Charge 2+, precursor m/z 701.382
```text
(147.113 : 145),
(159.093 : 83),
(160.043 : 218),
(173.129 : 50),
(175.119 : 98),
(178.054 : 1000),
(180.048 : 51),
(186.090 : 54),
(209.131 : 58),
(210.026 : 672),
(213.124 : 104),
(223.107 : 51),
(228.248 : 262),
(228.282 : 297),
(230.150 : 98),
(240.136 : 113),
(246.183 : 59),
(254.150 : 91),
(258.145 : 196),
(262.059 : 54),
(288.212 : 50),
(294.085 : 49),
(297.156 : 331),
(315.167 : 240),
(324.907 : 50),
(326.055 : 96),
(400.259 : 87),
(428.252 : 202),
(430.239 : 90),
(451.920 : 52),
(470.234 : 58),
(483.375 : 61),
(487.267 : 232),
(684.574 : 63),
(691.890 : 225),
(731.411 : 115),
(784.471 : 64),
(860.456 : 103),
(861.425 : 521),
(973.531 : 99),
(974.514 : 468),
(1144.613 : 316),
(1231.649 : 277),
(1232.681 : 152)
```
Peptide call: [Carbamidomethyl]-LSGIIC[Carbamidomethyl]TIGPASR, probability 80%
Peaks accounted for:
175.119: y1
430.239: y4
487.267: y5
861.425: y8
974.514: y9
1144.613: y11
1231.649: y12
258.145: b2
315.167: b3
428.252: b4
470.234: y5-NH3
240.136: b2-H2O
297.156: b3-H2O
230.150: a2
400.259: a4

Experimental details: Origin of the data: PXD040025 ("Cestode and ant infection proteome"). Taxon: Temnothorax nylanderi. Proteolysis: trypsin. Fragmentation was carried out by HCD, with Q Exactive HF as the instrument.